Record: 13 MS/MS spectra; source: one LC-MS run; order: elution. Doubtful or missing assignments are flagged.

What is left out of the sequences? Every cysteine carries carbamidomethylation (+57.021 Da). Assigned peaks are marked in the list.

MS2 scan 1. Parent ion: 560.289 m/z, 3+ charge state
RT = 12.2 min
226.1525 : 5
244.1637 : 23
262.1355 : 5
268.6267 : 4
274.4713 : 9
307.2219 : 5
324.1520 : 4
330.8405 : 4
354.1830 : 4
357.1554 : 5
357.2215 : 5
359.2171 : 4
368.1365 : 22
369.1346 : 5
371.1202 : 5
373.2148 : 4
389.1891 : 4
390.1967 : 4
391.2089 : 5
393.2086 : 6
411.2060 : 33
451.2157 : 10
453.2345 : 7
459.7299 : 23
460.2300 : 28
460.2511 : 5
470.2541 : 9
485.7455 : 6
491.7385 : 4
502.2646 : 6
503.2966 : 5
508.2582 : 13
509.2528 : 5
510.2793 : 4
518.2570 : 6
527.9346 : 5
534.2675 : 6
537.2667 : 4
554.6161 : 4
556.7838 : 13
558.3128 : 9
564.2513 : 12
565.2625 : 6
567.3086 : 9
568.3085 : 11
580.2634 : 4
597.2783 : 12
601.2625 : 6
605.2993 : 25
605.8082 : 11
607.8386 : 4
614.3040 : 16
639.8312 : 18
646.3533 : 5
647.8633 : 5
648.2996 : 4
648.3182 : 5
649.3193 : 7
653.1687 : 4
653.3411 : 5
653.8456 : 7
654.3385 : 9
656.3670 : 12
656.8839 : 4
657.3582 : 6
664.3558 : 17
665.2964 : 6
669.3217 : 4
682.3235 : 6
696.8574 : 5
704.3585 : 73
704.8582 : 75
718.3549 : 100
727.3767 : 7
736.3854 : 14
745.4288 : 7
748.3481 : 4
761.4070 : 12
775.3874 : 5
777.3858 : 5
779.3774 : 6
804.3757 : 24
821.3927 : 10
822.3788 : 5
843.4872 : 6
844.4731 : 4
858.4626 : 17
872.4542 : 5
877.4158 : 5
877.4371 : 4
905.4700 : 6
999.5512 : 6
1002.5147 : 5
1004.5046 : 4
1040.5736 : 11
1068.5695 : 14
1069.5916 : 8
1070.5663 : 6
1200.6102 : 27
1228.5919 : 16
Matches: not identified

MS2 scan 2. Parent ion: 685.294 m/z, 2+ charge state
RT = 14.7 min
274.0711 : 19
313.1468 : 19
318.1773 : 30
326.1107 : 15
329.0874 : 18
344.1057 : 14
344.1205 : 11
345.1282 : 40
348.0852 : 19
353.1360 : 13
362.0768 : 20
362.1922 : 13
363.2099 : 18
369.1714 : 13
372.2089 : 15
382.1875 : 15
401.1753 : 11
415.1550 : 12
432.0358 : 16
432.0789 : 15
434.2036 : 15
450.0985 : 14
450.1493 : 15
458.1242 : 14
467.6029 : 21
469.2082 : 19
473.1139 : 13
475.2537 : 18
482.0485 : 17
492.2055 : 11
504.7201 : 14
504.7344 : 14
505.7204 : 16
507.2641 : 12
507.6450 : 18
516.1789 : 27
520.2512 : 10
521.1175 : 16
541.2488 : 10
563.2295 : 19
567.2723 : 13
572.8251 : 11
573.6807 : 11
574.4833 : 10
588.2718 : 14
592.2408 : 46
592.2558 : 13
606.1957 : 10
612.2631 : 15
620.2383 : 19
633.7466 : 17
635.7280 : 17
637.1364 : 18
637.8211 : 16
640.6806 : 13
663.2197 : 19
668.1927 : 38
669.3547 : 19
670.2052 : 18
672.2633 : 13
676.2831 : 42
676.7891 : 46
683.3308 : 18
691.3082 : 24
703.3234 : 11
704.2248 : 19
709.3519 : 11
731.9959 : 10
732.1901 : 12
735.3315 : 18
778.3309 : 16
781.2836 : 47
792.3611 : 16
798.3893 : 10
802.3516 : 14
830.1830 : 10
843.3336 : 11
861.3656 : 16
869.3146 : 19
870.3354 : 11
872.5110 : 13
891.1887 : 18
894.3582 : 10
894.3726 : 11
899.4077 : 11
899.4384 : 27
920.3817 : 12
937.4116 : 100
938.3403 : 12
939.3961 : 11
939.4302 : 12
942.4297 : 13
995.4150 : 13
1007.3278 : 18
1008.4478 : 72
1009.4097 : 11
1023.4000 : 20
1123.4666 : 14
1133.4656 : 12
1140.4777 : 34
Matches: not identified

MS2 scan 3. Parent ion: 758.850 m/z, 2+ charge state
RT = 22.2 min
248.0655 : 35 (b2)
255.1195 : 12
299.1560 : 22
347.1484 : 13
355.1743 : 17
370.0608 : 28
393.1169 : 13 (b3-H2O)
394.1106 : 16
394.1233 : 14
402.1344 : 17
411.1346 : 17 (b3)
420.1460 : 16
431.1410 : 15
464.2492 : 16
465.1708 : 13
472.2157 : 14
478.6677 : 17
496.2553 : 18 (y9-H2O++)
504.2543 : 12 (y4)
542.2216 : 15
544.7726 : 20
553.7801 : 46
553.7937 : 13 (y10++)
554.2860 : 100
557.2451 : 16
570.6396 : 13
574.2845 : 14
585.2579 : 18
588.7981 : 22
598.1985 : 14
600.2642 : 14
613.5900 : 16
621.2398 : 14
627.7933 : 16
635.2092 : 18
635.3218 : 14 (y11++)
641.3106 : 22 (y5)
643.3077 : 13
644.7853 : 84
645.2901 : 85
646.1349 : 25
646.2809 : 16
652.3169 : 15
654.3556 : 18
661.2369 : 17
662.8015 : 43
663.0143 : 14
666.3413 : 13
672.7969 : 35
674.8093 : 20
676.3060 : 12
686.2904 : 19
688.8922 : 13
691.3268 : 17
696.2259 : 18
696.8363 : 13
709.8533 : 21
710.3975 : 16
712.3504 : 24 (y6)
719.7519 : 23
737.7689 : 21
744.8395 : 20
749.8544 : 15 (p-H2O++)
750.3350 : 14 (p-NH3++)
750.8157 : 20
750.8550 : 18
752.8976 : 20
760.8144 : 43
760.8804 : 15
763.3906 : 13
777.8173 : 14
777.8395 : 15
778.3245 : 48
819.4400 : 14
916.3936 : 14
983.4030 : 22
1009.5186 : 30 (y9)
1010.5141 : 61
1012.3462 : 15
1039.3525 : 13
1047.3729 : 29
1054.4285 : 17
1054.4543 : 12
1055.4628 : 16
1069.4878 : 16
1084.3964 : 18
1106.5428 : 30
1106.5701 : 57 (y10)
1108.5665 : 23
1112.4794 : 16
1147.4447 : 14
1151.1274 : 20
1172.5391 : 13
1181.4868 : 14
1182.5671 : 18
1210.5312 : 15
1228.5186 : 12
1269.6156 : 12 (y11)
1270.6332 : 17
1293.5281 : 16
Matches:
- CSYPPSIAHGHYK, 60%

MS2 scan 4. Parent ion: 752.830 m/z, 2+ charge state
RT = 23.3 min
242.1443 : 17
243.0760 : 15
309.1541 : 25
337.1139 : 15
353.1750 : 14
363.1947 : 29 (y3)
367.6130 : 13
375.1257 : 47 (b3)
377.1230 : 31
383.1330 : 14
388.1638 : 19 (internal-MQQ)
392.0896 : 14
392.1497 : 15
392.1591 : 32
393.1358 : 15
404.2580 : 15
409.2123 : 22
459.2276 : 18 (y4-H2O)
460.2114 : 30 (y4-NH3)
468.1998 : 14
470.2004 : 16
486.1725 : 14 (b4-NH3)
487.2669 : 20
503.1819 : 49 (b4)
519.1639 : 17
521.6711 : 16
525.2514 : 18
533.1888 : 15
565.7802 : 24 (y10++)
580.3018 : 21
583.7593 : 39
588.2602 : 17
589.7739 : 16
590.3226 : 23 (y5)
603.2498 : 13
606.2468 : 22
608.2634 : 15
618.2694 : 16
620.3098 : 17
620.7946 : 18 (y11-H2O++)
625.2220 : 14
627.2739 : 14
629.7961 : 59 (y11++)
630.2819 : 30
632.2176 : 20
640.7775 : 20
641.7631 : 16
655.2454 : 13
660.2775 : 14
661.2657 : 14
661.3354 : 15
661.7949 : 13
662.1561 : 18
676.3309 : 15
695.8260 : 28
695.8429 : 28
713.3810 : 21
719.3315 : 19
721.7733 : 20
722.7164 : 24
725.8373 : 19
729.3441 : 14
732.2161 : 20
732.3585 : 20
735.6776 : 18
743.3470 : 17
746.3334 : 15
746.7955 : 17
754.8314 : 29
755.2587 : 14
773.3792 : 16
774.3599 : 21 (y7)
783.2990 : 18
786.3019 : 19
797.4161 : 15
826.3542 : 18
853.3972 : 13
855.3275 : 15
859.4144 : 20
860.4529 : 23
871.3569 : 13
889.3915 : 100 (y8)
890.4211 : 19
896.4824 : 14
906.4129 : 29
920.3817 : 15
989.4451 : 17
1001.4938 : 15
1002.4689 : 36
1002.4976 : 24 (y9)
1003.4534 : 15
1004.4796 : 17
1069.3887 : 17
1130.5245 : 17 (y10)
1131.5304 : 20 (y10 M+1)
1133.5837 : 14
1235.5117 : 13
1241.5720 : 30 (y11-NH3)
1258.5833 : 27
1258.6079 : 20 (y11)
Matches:
- DMQQLDSN[Ammonia-loss]LNSTR, 40%
- DMQQLDSNLN[Ammonia-loss]STR, 35%
These differ only in where the modification sits.

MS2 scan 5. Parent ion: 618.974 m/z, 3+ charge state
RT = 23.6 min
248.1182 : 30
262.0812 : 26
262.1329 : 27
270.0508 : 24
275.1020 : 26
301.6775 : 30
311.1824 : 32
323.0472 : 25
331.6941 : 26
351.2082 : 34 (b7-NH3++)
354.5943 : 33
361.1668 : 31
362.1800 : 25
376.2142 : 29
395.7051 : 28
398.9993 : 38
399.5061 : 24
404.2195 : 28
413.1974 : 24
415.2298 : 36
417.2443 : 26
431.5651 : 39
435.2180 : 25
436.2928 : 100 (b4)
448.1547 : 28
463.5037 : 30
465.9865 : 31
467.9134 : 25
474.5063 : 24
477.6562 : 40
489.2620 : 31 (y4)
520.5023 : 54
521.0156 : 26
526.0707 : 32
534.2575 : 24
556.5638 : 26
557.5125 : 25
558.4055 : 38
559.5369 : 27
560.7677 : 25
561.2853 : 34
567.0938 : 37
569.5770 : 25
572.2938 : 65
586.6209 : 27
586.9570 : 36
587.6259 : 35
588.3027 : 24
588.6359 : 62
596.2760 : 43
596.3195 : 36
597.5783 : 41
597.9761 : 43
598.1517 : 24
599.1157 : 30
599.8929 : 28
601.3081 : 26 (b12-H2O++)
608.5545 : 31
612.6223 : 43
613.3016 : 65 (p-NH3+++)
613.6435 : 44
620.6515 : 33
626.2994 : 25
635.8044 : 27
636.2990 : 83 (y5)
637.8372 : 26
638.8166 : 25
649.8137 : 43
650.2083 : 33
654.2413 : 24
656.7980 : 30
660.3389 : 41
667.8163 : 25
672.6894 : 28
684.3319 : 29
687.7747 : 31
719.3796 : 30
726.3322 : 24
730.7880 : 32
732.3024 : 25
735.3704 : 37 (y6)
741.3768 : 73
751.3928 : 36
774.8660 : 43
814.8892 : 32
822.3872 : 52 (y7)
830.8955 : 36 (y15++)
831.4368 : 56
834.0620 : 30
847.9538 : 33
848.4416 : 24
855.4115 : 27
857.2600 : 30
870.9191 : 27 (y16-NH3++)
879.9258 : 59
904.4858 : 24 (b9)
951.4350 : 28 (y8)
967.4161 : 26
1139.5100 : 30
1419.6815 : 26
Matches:
- PPIKPNAGEESVM[Oxidation]NLDK, 85%

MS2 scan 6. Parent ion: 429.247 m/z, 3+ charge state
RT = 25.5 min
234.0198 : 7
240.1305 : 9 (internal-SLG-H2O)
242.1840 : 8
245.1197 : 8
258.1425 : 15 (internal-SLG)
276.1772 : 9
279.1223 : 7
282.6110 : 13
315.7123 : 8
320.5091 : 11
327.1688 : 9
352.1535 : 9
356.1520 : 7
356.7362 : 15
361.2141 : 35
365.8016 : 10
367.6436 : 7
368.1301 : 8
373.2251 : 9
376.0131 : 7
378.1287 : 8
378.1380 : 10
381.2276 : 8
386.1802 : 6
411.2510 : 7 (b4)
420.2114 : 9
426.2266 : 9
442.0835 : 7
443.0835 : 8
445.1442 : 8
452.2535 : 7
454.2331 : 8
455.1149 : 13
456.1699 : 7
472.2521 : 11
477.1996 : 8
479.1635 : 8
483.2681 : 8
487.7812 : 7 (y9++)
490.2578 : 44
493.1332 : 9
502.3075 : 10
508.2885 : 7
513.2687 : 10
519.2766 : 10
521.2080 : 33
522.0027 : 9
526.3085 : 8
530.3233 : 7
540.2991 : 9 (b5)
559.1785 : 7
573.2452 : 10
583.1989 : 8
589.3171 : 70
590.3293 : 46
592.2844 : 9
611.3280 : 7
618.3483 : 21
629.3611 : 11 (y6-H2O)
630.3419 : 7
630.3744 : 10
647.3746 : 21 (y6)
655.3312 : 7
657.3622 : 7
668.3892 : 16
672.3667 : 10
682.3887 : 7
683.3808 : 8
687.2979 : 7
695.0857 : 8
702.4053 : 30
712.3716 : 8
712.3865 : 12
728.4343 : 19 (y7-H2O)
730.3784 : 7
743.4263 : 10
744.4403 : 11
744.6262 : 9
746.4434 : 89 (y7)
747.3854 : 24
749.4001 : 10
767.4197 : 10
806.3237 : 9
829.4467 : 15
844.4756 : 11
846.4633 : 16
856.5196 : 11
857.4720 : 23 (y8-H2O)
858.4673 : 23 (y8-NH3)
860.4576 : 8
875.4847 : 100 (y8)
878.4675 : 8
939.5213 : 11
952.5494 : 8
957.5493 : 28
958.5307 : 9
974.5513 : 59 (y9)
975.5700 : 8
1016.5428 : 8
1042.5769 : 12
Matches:
- PTLVEVSRSLGK, 55%

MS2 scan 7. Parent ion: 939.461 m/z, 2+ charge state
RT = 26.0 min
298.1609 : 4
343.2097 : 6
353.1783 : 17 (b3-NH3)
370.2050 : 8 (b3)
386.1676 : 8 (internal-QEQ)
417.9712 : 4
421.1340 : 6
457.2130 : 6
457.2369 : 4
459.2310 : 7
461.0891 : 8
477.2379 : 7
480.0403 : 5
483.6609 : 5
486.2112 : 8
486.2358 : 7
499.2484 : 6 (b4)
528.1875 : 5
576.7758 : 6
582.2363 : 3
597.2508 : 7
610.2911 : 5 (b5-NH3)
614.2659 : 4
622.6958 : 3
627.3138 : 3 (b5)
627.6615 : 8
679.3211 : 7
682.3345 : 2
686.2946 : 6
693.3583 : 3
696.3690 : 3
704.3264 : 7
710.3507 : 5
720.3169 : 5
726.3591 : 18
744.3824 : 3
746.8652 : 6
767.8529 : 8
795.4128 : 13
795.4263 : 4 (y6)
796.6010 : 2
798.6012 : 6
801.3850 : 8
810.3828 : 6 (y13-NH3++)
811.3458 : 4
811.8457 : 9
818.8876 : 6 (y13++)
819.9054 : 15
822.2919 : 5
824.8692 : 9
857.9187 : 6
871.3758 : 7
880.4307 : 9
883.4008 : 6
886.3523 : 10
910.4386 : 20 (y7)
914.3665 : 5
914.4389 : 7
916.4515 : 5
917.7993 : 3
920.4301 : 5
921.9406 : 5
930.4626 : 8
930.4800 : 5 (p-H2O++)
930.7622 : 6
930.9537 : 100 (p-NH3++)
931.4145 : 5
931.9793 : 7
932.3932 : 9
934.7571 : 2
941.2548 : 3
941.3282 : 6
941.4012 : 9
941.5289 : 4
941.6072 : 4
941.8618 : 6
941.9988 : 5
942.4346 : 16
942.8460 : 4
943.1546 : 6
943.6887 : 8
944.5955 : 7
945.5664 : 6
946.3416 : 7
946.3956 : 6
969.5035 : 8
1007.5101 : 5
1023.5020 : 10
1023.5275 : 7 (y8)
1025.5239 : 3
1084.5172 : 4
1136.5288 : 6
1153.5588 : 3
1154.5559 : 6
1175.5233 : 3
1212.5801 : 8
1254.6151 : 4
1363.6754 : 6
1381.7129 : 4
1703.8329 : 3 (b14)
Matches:
- QLQEQVELDQNHLQR, 60%

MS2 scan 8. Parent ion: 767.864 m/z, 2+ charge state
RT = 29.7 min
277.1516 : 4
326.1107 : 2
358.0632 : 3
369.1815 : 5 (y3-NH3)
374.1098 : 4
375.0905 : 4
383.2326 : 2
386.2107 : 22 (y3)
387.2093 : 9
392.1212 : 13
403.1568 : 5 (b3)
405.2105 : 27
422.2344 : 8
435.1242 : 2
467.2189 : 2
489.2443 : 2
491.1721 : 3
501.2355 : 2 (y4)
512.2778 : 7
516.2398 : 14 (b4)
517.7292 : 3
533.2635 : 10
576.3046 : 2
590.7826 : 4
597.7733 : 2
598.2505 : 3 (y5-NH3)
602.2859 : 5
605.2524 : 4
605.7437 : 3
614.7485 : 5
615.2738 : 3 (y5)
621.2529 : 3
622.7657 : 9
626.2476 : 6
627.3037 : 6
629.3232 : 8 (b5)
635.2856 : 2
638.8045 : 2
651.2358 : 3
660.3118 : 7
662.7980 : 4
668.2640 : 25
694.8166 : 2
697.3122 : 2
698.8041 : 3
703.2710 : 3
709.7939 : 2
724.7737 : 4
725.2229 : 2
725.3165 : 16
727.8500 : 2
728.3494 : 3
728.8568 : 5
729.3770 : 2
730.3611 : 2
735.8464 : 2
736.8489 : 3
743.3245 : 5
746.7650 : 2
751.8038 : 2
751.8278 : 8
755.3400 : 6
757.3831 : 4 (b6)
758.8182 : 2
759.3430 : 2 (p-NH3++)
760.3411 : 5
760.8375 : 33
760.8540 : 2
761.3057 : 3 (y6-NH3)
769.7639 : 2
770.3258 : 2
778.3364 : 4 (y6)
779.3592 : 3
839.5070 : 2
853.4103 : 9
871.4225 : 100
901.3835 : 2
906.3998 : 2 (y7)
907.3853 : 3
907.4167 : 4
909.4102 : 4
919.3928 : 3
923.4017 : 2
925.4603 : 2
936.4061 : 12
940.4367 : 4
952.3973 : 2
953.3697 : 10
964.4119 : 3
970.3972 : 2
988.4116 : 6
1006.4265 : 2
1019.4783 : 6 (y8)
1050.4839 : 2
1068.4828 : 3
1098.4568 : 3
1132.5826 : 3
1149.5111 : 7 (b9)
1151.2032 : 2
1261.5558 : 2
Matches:
- QE[Dehydrated]YLLQYNDPNR, 85%

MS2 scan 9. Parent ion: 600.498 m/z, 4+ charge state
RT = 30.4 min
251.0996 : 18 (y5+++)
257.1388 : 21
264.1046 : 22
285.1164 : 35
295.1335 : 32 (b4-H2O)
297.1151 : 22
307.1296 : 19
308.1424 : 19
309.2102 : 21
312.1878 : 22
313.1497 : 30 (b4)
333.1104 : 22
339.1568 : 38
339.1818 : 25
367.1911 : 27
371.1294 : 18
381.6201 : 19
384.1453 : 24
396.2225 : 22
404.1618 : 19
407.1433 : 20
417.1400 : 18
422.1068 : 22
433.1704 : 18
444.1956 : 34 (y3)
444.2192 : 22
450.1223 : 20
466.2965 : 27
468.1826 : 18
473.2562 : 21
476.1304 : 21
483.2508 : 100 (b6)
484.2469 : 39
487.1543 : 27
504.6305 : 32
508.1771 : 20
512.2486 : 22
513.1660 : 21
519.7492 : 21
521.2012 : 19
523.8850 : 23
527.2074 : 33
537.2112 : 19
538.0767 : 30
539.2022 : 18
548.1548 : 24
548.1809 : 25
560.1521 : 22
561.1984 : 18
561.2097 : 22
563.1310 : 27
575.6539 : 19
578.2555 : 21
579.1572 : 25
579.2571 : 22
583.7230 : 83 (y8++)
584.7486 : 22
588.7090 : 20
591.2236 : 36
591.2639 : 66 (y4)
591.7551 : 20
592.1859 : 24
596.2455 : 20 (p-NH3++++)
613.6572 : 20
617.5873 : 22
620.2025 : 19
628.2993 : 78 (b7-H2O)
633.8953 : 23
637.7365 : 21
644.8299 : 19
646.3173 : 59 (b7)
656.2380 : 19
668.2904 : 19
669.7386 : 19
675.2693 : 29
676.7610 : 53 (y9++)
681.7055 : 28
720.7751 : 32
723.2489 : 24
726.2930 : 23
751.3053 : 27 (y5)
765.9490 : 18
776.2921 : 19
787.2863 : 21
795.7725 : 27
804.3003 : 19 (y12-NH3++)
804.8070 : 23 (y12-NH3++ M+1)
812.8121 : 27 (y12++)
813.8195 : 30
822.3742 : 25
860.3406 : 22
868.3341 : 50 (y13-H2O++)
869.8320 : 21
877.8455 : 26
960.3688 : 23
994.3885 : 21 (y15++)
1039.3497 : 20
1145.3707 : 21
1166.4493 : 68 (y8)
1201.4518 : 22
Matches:
- GS[Dehydrated]SVVAYEGQSWHDYCFHCK, 40%
- GSS[Dehydrated]VVAYEGQSWHDYCFHCK, 40%
These differ only in where the modification sits.

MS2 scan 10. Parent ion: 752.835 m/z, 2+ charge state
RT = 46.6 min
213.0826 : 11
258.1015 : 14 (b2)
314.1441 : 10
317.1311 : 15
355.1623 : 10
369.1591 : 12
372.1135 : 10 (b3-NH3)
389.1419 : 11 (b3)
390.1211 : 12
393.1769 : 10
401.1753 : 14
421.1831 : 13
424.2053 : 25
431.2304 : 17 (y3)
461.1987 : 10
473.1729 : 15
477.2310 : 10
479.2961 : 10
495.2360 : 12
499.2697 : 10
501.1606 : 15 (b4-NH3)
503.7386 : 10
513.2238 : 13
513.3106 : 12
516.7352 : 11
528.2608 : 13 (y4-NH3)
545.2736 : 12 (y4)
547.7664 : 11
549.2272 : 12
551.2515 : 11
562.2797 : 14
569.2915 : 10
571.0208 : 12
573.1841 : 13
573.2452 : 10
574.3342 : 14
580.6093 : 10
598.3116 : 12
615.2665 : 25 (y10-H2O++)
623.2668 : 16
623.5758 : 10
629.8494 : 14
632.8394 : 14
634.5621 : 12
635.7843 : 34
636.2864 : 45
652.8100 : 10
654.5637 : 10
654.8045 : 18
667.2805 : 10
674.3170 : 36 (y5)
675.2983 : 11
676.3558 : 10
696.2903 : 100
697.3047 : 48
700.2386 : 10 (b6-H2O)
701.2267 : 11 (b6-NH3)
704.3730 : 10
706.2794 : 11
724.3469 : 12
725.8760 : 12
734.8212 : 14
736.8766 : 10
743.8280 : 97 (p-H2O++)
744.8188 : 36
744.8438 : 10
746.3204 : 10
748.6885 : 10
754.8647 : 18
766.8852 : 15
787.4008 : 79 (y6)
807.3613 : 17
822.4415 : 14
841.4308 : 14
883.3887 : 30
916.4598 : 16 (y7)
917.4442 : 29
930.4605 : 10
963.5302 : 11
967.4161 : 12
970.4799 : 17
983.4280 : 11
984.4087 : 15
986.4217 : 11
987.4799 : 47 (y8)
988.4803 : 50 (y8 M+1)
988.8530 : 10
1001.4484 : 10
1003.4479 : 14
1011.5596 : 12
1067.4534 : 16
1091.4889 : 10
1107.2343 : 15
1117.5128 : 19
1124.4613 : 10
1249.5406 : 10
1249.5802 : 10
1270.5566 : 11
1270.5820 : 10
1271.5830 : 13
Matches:
- QEMEAELENFHK, 99%

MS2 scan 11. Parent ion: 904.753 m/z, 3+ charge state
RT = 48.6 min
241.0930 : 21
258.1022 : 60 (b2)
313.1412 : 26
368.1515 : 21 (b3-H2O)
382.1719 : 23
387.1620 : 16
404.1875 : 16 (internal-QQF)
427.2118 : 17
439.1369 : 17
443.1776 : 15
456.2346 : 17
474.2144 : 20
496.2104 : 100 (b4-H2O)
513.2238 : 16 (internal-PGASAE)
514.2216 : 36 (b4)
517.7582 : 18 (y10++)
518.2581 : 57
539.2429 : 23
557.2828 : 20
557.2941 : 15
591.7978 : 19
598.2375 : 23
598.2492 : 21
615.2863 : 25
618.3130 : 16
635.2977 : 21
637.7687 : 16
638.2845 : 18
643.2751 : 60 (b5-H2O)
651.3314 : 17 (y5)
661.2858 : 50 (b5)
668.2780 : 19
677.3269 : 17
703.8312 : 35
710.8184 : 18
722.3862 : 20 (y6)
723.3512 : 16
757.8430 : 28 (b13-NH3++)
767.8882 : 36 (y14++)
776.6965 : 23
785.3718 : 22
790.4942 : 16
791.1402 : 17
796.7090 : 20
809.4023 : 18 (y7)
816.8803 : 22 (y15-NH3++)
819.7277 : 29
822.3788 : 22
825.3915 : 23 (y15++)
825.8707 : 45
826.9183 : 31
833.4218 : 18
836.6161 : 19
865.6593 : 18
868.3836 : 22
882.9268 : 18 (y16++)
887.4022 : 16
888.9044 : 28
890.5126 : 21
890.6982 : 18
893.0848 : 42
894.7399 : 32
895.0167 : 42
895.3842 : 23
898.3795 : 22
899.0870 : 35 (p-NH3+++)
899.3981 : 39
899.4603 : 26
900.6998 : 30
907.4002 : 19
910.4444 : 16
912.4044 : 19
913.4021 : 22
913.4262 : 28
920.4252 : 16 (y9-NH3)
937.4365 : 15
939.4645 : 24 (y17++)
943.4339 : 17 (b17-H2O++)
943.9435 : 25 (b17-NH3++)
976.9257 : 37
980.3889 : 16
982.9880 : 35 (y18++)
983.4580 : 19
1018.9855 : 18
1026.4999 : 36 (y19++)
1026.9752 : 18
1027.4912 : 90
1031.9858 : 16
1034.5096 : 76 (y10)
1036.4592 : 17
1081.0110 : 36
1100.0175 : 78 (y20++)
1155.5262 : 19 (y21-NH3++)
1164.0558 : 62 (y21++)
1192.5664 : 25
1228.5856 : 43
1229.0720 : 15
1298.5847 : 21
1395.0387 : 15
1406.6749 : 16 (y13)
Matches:
- Q[Deamidated]QQQFSSLDDKPQFPGASAEFIDK, 95%

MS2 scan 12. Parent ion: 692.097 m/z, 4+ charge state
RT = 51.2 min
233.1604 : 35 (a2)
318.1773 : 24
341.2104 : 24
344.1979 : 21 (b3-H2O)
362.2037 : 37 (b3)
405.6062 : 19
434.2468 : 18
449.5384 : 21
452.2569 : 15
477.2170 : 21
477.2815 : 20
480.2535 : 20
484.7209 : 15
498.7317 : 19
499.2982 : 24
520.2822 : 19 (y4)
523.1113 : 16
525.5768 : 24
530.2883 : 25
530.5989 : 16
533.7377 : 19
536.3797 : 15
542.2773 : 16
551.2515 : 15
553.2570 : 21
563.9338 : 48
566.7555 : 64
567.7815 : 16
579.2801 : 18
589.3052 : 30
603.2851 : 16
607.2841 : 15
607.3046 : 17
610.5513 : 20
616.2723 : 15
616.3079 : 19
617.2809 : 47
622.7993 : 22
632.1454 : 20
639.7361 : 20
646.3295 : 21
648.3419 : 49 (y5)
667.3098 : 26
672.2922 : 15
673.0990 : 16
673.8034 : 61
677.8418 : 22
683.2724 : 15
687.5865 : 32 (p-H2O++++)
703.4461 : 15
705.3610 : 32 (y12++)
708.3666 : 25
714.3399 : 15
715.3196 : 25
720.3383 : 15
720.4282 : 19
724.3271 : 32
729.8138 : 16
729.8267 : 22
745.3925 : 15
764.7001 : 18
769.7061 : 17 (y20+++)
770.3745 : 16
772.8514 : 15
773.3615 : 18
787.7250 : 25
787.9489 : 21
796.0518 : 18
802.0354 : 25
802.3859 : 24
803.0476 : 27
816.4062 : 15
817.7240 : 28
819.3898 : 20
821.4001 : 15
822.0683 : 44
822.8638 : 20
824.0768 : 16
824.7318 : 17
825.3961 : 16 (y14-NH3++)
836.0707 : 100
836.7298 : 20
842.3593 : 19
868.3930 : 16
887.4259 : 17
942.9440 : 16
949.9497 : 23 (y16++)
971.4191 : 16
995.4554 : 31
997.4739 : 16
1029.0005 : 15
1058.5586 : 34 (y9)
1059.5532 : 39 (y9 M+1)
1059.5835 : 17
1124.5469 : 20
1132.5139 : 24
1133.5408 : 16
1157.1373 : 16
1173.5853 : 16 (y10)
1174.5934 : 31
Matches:
- FLTPGLTHTMEQHVDPEALQK[Carbamyl]MAK, 20%
- FLTPGLTHTMEQHVDPEALQKMAK[Carbamyl], 15%
These differ only in where the modification sits.

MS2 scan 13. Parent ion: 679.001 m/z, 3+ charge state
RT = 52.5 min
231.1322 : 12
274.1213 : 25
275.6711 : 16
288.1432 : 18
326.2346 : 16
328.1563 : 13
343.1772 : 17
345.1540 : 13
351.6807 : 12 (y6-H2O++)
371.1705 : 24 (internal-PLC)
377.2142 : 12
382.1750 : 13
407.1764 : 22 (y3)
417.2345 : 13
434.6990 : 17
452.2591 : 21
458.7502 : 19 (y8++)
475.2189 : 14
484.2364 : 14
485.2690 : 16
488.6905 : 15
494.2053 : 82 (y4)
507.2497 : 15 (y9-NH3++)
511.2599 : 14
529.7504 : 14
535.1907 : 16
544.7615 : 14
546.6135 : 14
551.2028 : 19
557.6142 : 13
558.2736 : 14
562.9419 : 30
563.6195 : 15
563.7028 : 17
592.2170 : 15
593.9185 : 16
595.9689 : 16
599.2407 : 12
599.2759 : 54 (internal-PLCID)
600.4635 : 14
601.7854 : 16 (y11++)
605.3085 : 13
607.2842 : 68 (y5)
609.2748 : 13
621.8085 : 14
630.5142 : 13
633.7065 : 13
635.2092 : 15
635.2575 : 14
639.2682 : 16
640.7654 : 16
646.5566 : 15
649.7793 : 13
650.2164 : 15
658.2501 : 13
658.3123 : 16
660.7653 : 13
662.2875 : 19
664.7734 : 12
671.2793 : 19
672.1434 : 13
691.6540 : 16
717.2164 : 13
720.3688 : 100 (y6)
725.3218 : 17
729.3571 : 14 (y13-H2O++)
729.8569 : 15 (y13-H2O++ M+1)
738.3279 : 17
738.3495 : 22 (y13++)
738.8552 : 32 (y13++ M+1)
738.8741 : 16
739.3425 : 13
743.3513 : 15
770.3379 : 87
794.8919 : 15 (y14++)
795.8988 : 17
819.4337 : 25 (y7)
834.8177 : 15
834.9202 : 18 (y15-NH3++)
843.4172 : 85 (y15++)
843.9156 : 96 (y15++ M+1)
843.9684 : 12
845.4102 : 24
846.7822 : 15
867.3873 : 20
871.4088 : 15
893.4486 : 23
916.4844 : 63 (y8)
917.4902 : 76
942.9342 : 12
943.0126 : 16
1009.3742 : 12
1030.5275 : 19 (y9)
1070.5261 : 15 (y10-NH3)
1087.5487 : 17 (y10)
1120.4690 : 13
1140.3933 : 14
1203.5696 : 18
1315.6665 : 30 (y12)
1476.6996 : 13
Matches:
- YSVPLCIDGNPVLLSHHN, 99%

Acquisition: The sample: organism: Macaca fascicularis; material: sperm. Proteins were cut into peptides with trypsin. The experiment used timsTOF Pro as its mass spectrometer.